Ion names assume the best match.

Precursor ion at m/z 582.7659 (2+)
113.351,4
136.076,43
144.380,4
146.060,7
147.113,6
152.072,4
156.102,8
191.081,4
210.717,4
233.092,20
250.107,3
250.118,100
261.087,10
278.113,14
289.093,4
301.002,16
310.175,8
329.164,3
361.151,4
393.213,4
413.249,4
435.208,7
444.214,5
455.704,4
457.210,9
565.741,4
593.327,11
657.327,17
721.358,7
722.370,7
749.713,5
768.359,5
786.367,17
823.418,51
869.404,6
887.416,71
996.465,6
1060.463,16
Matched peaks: {"y1+": 147.113, "y2+": 310.175, "y3+": 457.210, "y4+": 657.327, "y4++": 329.164, "y5+": 786.367, "y6+": 887.416, "y6++": 444.214, "b2+": 278.113, "y3-CH4SO+": 393.213, "y4-CH4SO+": 593.327, "y5-CH4SO+": 722.370, "y5-H2O+": 768.359, "y6-CH4SO+": 823.418, "y6-H2O+": 869.404, "y6-H2O++": 435.208, "b2-NH3+": 261.087, "b3-H2O+": 361.151, "a2+": 250.118, "immonium Y": 136.076}
Best candidate: NYTEK(lac)M(ox)YK
Estimated confidence: high
Calculated monoisotopic mass: 1163.5169 Da
Precursor error: +0.3 ppm
Share of listed intensity explained: 76%
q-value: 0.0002
Neutral mass: 1163.517 Da

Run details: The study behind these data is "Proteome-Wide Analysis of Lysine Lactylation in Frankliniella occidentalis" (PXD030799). Species of origin: Frankliniella sp. BIOUG14947-G11. Whole thrips ground in liquid nitrogen, urea lysis, TCA precipitation, trypsin digestion, anti-L-lactyllysine antibody immunoaffinity enrichment; nanoLC reversed-phase C18, 60 min gradient, Orbitrap data-dependent MS/MS (HCD). Recorded for this sample: material: whole insect; extract: anti-lactyllysine immunoaffinity enrichment. For digestion, trypsin was used. How were the spectra acquired? On Q Exactive HF, using HCD.